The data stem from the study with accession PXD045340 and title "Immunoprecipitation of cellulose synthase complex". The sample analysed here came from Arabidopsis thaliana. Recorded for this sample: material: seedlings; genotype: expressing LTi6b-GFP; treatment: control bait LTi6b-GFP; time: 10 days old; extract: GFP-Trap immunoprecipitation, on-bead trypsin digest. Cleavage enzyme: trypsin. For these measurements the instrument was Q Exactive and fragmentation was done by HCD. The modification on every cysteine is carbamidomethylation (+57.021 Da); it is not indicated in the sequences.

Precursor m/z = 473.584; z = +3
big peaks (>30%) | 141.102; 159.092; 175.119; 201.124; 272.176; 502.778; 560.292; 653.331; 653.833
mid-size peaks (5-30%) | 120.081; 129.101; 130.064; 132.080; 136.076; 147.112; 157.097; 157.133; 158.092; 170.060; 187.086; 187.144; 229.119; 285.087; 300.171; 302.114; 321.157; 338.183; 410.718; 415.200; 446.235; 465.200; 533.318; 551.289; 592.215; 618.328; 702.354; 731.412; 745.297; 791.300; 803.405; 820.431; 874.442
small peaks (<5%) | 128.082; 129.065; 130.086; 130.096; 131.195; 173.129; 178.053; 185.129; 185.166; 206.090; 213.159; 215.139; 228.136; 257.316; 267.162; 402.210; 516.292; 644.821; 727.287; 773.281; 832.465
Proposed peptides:
1. LWDLATGETTRR (near certain, 99%)
Formula: C61H99N19O20 | Calculated mass: 1417.7314 Da | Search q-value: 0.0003 | Measured neutral mass: 1417.730 Da | Stretches of unproven order: T6-E8, T9-R11
Labelled peaks:
  175.119 y1
  533.318 y4
  267.162 y4++
  820.431 y7
  410.718 y7++
  446.235 y8++
  502.778 y9++
  560.292 y10++
  653.331 y11++
  300.171 b2
  415.200 b3
  158.092 y1-NH3
  516.292 y4-NH3
  702.354 y6-NH3
  803.405 y7-NH3
  874.442 y8-NH3
  551.289 y10-H2O++
  644.821 y11-NH3++
  272.176 a2
  157.133 int. LA-CO
  185.129 int. LA
  201.124 int. DL-CO
  229.119 int. DL
  302.114 int. WD
  159.092 W immonium
  653.833 y11++ M+1